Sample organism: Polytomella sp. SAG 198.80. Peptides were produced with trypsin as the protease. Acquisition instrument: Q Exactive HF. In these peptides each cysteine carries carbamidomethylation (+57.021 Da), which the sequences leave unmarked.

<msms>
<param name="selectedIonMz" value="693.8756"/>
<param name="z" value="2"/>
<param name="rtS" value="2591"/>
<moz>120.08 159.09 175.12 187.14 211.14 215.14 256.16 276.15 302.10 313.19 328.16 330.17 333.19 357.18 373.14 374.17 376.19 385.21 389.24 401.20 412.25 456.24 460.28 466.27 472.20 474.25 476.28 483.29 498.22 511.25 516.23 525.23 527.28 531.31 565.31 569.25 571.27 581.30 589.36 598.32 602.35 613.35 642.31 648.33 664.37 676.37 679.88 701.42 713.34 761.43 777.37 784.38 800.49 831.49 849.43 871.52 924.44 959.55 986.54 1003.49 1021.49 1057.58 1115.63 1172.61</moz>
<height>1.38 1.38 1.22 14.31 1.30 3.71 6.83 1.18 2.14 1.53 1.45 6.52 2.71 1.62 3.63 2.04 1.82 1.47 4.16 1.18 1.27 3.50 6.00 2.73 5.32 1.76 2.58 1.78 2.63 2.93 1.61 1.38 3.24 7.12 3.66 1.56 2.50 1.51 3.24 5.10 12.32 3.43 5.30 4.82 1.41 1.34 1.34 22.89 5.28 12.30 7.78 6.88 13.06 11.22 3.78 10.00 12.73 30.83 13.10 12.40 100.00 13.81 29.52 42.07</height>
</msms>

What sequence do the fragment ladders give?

The neutral mass of the precursor (m/z 693.8756, 2+) is 1385.737 Da.

We read the y series from the C-terminus, starting from water plus a proton (19.018):
y2 276.15: +257.13 = tentatively A + W, or E + K, or R + T, order unknown
y3 389.24: +113.09 = L/I
y4 460.28: +71.04 = A
y5 531.31: +71.03 = A
y6 602.35: +71.04 = A
y7 701.42: +99.07 = V
y8 800.49: +99.07 = V
y9 871.52: +71.03 = A
y10 986.54: +115.02 = D
y11 1057.58: +71.04 = A
y12 1172.61: +115.03 = D
The gap from the last y ion to the whole peptide (MH+) is 214.13, which corresponds to tentatively L/I + T, order unknown

b series (read from the N-terminus; start 1.007, a proton):
b2 215.14: +214.13 = tentatively L/I + T, order unknown
b3 330.17: +115.03 = D
b4 401.20: +71.03 = A
b5 516.23: +115.03 = D

That gives [214.13 Da]DADAVVAAAL[257.13 Da]; these steps do not settle the rest. L = Leu or Ile.

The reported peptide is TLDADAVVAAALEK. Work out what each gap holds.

TL weighs 214.132, for the gap of 214.13.
EK weighs 257.138, for the gap of 257.13.
Total: 1385.740 Da calculated, 1385.737 Da from the precursor.

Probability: 99%
Identified fragments: y2 276.15, y3 389.24, y4 460.28, y5 531.31, y6 602.35, y7 701.42, y8 800.49, y9 871.52, y10 986.54, y11 1057.58, y12 1172.61, b2 215.14, b3 330.17, b4 401.20, b5 516.23, b5-H2O 498.22, b6-H2O 569.25, a2 187.14, int(AAL) 256.16, int(DAD) 302.10, int(VAAA) 313.19, int(ADAV) 357.18, int(DADA) 373.14, int(DAVV) 385.21